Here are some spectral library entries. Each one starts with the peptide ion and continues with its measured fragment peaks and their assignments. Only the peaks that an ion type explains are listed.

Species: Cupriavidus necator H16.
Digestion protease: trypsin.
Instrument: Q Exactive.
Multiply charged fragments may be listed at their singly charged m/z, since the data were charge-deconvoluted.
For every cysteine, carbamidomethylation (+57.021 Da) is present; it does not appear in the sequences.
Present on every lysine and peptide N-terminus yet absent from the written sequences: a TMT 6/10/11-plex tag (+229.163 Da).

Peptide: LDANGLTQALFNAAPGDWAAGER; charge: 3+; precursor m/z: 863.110
112.088 8 imm R-NH3
120.082 40 imm F
159.093 19 imm W
169.098 14 int. AP
171.114 9 int. GL
175.120 63 y1
186.088 10 int. AN
187.073 16 int. DA
230.115 17 int. TQ
230.171 47 whole tag
270.110 16 int. PGD
315.262 12 a1
375.204 9 int. LFN
458.284 11 b2
643.358 12 b4
689.339 29 y6
700.386 63 b5
813.471 65 b6
958.438 100 y9
1029.470 29 y10
1042.573 16 b8
1113.613 93 b9
1214.553 31 y12
1361.616 17 y13
How sure: confident, 99%